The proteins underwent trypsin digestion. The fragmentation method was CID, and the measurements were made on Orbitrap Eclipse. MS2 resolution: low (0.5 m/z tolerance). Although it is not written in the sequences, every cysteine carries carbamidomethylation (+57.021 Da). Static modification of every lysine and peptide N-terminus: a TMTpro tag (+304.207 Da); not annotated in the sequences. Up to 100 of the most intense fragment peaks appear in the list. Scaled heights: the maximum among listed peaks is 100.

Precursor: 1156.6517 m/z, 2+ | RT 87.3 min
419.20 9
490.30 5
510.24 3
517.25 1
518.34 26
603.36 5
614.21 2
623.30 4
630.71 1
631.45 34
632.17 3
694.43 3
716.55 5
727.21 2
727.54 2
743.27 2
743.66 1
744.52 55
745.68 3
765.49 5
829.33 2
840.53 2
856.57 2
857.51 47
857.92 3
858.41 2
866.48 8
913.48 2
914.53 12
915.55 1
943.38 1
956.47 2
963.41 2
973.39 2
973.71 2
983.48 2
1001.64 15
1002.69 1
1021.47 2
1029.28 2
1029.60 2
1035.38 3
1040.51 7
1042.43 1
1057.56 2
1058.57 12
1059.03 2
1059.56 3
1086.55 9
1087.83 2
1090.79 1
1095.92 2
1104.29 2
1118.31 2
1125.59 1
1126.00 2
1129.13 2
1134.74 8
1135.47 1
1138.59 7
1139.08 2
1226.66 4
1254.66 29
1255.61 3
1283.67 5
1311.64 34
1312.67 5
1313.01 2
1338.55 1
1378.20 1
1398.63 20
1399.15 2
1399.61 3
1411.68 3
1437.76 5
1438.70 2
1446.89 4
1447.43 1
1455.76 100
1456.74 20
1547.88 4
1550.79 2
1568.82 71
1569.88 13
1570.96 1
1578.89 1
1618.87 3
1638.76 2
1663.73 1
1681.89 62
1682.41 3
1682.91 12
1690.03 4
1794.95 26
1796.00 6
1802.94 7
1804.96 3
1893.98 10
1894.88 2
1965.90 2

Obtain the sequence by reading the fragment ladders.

Precursor: m/z 1156.6517; charge: 2+; neutral mass: 2311.289 Da.

y ladder (C-terminus first), start = water + proton (19.018):
y(n) 510.24: +491.22 = an open gap
y(n) 623.30: +113.06 = L/I
y(n) 694.43: +71.13 = A
y(n) 765.49: +71.06 = A
y(n) 866.48: +100.99 = T
y(n) 1029.60: +163.12 = Y
y(n) 1086.55: +56.95 = G
y(n) 1254.66: +168.11 = a gap that fits A + P (order open)
y(n) 1311.64: +56.98 = G
y(n) 1398.63: +86.99 = S
y(n) 1455.76: +57.13 = G
y(n) 1568.82: +113.06 = L/I
y(n) 1681.89: +113.07 = L/I
y(n) 1794.95: +113.06 = L/I
y(n) 1893.98: +99.03 = V
Beyond the last y ion, up to the whole peptide (MH+): 418.32 = N with the terminal +304.21

Starting from a proton (1.007), the b series reads from the N-terminus:
b1 419.20: +418.19 = N with the terminal +304.21
b2 518.34: +99.14 = V
b3 631.45: +113.11 = L/I
b4 744.52: +113.07 = L/I
b5 857.51: +112.99 = L/I
b6 914.53: +57.02 = G
b7 1001.64: +87.11 = S
b8 1058.57: +56.93 = G
b10 1226.66: +168.09 = a gap that fits A + P (order open)
b11 1283.67: +57.01 = G
b12 1446.89: +163.22 = Y
b13 1547.88: +100.99 = T
b14 1618.87: +70.99 = A
b15 1690.03: +71.16 = A
b16 1802.94: +112.91 = L/I
Interval from the last b ion to the full peptide (MH+ less H2O): 491.35 = an open gap

Result: NVLLLGSG[168.09]GYTAAL[491.22], incomplete where a mass is shown. Each L may be isoleucine.

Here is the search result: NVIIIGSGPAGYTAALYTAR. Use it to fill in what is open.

PA accounts for the 168.09 gap (calc. 168.090).
YTAR accounts for the 491.22 gap (calc. 491.249).
Its calculated mass is 2311.286 Da, and the precursor gives 2311.289.

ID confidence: 99%
Peak annotations: 510.24 (y4), 623.30 (y5), 694.43 (y6), 765.49 (y7), 866.48 (y8), 1029.60 (y9), 1086.55 (y10), 1254.66 (y12), 1311.64 (y13), 1398.63 (y14), 1455.76 (y15), 1568.82 (y16), 1681.89 (y17), 1794.95 (y18), 1893.98 (y19), 419.20 (b1), 518.34 (b2), 631.45 (b3), 744.52 (b4), 857.51 (b5), 914.53 (b6), 1001.64 (b7), 1058.57 (b8), 1226.66 (b10), 1283.67 (b11), 1446.89 (b12), 1547.88 (b13), 1618.87 (b14), 1690.03 (b15), 1802.94 (b16), 1437.76 (y15-H2O), 727.54 (b4-NH3), 1040.51 (b8-H2O), 1138.59 (b9-NH3), 490.30 (a2), 603.36 (a3), 716.55 (a4), 745.68 (b4 isotope), 915.55 (b6 isotope), 1002.69 (b7 isotope), 1255.61 (y12 isotope), 1312.67 (y13 isotope), 1456.74 (y15 isotope), 1569.88 (y16 isotope), 1796.00 (y18 isotope), 1894.88 (y19 isotope)